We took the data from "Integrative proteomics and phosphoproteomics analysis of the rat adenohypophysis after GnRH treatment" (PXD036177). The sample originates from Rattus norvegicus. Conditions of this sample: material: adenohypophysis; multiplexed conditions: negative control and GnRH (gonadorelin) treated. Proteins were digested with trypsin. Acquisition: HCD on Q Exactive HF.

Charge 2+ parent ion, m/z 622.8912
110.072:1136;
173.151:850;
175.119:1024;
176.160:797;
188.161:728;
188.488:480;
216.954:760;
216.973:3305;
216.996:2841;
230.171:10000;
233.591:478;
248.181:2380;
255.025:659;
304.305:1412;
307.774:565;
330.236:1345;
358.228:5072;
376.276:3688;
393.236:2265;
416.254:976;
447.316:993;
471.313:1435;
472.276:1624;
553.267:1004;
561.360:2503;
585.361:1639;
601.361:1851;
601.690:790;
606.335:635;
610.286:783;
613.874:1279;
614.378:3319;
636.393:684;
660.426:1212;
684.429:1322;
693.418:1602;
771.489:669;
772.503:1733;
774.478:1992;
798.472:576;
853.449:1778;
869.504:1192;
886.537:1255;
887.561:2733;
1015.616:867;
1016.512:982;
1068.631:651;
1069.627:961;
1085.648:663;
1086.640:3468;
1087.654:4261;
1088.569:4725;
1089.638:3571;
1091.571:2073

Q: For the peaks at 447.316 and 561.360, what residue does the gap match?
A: The step is 114.044; asparagine (N) has residue mass 114.043 and matches it.

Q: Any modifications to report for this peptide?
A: Yes; a TMT 6/10/11-plex tag on the N-terminus and a TMT 6/10/11-plex tag on K7.

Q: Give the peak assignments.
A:
* 376.28 = y1
* 447.32 = y2
* 561.36 = y3
* 660.43 = y4
* 774.48 = y5
* 887.56 = y6
* 358.23 = b1
* 471.31 = b2
* 585.36 = b3
* 684.43 = b4
* 798.47 = b5
* 869.50 = b6
* 330.24 = a1
* 613.87 = parent-H2O++
* 614.38 = parent-NH3++
* 230.17 = intact tag

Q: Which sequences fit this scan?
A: [TMT6plex]-QLNVNAK[TMT6plex]
Confidence in the match: confident, 99%

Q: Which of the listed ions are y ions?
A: y1, y2, y3, y4, y5 and y6.

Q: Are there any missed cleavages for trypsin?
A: No site was missed.

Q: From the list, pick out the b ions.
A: b1, b2, b3, b4, b5 and b6.

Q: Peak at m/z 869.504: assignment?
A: The ion b6 accounts for m/z 869.504: the first 6 residues (QLNVNA), charge 1+.